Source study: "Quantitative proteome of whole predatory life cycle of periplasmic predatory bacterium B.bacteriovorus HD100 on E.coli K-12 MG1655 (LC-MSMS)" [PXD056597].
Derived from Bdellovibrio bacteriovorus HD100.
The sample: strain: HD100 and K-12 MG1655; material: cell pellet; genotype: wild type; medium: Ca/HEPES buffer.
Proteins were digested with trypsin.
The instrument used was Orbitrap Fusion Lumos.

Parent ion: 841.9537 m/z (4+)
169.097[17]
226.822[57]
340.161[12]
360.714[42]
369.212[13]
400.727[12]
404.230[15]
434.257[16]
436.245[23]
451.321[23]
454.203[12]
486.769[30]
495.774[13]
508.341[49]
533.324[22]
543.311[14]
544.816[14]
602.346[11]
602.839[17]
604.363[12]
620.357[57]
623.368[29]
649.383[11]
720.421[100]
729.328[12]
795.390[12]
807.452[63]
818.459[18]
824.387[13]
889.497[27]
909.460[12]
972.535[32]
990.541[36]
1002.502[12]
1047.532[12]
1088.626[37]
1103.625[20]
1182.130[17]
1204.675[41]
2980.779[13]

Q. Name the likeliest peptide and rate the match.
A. (+304.21)-EVSPTATITPQNNFQSVSAPAISPDGK(+304.21)
Chance of being right: 99%
Runners-up: none

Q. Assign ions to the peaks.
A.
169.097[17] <internal AP>
226.822[57] <?>
340.161[12] <internal PQN>
360.714[42] <y4++>
369.212[13] <internal PAIS>
400.727[12] <?>
404.230[15] <y5++>
434.257[16] <b1>
436.245[23] <?>
451.321[23] <y1>
454.203[12] <internal PQNN>
486.769[30] <?>
495.774[13] <?>
508.341[49] <y2>
533.324[22] <b2>
543.311[14] <?>
544.816[14] <y8++>
602.346[11] <b3-H2O>
602.839[17] <?>
604.363[12] <?>
620.357[57] <b3>
623.368[29] <y3>
649.383[11] <?>
720.421[100] <y4>
729.328[12] <internal PQNNFQ>
795.390[12] <?>
807.452[63] <y5>
818.459[18] <b5>
824.387[13] <?>
889.497[27] <b6>
909.460[12] <?>
972.535[32] <b7-H2O>
990.541[36] <b7>
1002.502[12] <?>
1047.532[12] <?>
1088.626[37] <y8>
1103.625[20] <b8>
1182.130[17] <?>
1204.675[41] <b9>
2980.779[13] <?>

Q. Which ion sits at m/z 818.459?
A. Peak at m/z 818.459, assigned b5: the first 5 residues (EVSPT), charge 1+.

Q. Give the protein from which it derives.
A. TolB protein (Bd0632, Q6MQ52), residues 294 to 320.